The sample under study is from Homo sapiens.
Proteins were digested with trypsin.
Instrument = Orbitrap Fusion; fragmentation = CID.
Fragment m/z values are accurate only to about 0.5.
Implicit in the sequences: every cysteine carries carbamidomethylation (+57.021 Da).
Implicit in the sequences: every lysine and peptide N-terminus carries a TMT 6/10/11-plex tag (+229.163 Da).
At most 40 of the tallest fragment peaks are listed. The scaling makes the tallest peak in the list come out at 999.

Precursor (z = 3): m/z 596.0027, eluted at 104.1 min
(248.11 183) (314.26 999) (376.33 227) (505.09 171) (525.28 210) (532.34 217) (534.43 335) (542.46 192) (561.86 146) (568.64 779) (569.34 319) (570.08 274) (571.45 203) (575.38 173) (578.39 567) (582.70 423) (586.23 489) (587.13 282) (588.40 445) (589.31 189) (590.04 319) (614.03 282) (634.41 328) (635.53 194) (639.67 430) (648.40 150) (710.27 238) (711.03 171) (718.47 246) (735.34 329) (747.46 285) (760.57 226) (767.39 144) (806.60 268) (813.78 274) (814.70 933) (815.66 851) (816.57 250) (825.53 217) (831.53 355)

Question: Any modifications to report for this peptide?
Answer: No, nothing to report.

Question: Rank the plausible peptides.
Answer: SQSWILSVNPNRR
Assignment confidence: very likely
Competing matches: none in contention

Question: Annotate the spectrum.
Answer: 525.28 [y4-NH3+], 532.34 [b3+], 542.46 [y4+], 590.04 [p-H2O+++], 614.03 [b9-H2O++], 718.47 [b4+], 735.34 [y12++], 806.60 [b12++], 831.53 [b5+]

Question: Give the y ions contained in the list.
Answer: y4 and y12.